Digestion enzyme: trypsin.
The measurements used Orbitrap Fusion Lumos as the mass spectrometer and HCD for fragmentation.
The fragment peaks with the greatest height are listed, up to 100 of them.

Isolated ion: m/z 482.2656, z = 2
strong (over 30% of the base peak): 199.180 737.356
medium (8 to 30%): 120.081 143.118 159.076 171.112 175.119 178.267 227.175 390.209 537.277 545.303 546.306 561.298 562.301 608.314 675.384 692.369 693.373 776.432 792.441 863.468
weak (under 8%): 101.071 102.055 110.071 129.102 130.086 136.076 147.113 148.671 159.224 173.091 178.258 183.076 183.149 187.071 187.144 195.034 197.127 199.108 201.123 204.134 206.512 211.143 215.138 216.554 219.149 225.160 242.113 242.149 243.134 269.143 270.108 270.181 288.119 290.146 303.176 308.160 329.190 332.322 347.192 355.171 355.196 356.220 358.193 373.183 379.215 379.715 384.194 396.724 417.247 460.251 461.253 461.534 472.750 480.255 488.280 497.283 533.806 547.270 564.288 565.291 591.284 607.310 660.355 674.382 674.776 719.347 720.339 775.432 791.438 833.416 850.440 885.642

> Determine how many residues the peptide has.
It has 8 residues.

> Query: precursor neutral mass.
962.517 Da, obtained as 2 × (m/z − 1.00728).

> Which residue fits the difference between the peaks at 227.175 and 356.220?
Delta = 129.045; match: glutamate (E) (residue mass 129.043).

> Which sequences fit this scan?
* LIEAFSQR 0.99

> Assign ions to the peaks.
imm Q 101.071
imm E 102.055
imm F 120.081
y1+ 175.119
a2+ 199.180
IE-CO internal 215.138
b2+ 227.175
IE internal 243.134
y4++ 269.143
y2+ 303.176
b3+ 356.220
y3-NH3+ 373.183
y3+ 390.209
y4+ 537.277
y5-NH3+ 591.284
y5+ 608.314
y6-H2O+ 719.347
y6+ 737.356
y7-NH3+ 833.416
y7+ 850.440
Likely co-fragmented peptide: DATLTGLDR, 2+, precursor 481.25. Ions: b2+ 187.071, b3+ 288.119, y2+ 290.146, y4+ 460.251, y5+ 561.298, y6+ 674.382, y7+ 775.432